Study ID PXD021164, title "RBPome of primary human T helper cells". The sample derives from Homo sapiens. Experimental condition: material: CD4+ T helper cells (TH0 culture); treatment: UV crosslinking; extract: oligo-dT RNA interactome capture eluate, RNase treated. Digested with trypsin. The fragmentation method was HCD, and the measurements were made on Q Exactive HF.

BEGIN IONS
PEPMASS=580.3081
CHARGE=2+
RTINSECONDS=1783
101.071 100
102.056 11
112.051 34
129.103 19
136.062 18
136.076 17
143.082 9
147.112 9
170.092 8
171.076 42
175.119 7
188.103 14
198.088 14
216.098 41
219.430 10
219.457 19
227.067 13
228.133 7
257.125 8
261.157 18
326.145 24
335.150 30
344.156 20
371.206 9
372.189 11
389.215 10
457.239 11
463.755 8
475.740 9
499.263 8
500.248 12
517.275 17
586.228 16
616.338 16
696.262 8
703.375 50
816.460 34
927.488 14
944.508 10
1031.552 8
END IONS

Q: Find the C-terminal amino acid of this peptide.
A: It is lysine (K).

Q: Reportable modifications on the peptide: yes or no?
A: Yes - carbamidomethylation on the N-terminus.

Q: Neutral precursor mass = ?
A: Taking the proton mass 1.00728 off the m/z and then multiplying by 2 gives 1158.602 Da.

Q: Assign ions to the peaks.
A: 147.112 (y1+ +K) | 261.157 (y2+ +N) | 389.215 (y3+ +Q) | 517.275 (y4+ +Q) | 616.338 (y5+ +V) | 703.375 (y6+ +S) | 816.460 (y7+ +L) | 944.508 (y8+ +Q) | 1031.552 (y9+ +S) | 216.098 (b2+ +(+57.02)-AS) | 344.156 (b3+ +Q) | 457.239 (b4+ +L) | 129.103 (y1-H2O+) | 371.206 (y3-H2O+) | 372.189 (y3-NH3+) | 499.263 (y4-H2O+) | 500.248 (y4-NH3+) | 927.488 (y8-NH3+) | 463.755 (y8-H2O++) | 198.088 (b2-H2O+) | 326.145 (b3-H2O+) | 101.071 (a1+) | 188.103 (a2+) | 228.133 (int. VQ) | 257.125 (int. QQ)

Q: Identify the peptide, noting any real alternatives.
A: (+57.02)-ASQLSVQQNK
Assignment confidence: good, 90%
Other contenders: none close